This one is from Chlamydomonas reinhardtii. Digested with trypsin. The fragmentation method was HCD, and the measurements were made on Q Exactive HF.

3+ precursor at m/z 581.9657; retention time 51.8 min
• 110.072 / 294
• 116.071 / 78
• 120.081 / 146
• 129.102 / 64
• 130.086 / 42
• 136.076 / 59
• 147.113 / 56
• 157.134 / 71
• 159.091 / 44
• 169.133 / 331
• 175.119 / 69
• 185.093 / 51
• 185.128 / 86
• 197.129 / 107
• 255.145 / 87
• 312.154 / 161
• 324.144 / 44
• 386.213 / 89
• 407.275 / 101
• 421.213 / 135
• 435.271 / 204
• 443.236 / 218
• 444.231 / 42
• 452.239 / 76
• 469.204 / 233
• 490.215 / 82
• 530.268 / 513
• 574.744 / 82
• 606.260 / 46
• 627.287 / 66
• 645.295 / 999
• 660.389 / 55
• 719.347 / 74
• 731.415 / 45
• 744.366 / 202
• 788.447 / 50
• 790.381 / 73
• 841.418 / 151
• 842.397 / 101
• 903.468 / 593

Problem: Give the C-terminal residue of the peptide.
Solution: That is arginine (R).

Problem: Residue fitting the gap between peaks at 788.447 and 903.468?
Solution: The observed gap, 115.021, agrees with the residue mass of aspartate (D), 115.027.

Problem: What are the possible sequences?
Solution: LALHPGAAGDPVDSGGGPR
Match confidence: 99%
Lower-ranked matches: n/a

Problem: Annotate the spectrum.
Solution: 175.119 y1 | 386.213 y4 | 443.236 y5 | 530.268 y6 | 645.295 y7 | 744.366 y8 | 841.418 y9 | 421.213 y9(2+) | 185.128 b2 | 435.271 b4 | 660.389 b7 | 731.415 b8 | 788.447 b9 | 903.468 b10 | 452.239 b10(2+) | 255.145 y2-17 | 627.287 y7-18 | 157.134 a2 | 407.275 a4 | 169.133 internal PV-28 | 197.129 internal PV | 312.154 internal DPV | 469.204 internal PGAAGD | 110.072 imm(H)

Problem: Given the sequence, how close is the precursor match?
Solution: We calculate m/z 581.9639, so the error is +3.0 ppm.

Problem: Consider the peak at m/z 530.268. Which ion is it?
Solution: The peak at m/z 530.268 is the ion y6, which here means the last 6 residues (SGGGPR), charge 1+.

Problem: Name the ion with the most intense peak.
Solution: The annotation at m/z 645.295 is y7, which stands for the last 7 residues (DSGGGPR), charge 1+.

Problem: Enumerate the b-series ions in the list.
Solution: b2, b4, b7, b8, b9 and b10.